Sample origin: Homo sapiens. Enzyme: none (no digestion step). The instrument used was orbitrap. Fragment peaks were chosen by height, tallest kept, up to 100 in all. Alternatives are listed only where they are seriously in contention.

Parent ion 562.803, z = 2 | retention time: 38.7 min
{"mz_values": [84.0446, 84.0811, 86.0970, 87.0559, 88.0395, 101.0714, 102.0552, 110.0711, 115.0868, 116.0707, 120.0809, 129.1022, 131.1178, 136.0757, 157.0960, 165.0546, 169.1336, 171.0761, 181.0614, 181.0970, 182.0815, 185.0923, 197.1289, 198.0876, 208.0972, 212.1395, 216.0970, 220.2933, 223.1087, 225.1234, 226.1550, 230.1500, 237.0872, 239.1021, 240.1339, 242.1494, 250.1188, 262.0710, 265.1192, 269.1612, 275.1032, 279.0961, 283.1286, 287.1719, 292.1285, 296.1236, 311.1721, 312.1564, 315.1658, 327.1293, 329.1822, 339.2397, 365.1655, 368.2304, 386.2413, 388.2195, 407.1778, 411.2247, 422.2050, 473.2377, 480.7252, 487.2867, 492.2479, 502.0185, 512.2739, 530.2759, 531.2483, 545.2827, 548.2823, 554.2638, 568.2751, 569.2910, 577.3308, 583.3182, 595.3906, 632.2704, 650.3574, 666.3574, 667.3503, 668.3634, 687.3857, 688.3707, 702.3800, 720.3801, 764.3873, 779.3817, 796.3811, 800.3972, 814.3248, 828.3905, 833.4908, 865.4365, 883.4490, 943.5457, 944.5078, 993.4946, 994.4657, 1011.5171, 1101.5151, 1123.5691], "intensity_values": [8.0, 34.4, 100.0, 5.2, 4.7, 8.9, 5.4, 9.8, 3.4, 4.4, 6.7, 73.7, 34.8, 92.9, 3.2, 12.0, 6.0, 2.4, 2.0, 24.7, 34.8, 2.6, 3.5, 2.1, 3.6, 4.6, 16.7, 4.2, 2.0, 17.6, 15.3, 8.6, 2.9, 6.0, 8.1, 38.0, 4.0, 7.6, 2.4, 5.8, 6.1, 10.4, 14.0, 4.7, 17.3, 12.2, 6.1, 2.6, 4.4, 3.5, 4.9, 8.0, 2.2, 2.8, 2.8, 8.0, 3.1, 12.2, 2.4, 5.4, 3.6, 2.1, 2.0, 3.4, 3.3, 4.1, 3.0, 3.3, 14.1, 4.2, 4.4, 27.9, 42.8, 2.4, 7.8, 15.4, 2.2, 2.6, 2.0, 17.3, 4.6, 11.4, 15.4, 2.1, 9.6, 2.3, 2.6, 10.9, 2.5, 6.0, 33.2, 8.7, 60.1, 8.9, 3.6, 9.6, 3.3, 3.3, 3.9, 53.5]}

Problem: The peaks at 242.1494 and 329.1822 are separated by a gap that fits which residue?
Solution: A residue mass of 87.0320, that of serine (S), matches the observed gap of 87.0328.

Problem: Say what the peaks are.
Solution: y_1 +Y at 182.0815; y_2 +T at 283.1286; y_3 +K at 411.2247; y_4 +T at 512.2739; y_5 +G at 569.2910; y_6 +V at 668.3634; y_8 +SQ at 883.4490; y_9 +Q at 1011.5171; b_2 +LQ at 242.1494; b_3 +S at 329.1822; y_2-H2O at 265.1192; y_6-H2O at 650.3574; y_7-NH3 at 779.3817; y_8-H2O at 865.4365; y_9-H2O at 993.4946; b_2-NH3 at 225.1234; b_3-H2O at 311.1721; b_3-NH3 at 312.1564; internal GTK-H2O at 269.1612; internal GTK at 287.1719; internal SQV at 315.1658; internal VGTK at 386.2413; internal GTKT at 388.2195; imm(Q-NH3) at 84.0446; imm(K-NH3) at 84.0811; imm(L/I) at 86.0970; imm(Q) at 101.0714; imm(Y) at 136.0757

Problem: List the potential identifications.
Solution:
#1 LQSQVGTKTY, near certain

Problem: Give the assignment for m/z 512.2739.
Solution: m/z 512.2739 corresponds to y_4, i.e. the last 4 residues (TKTY), charge 1+.

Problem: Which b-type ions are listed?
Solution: b2 and b3.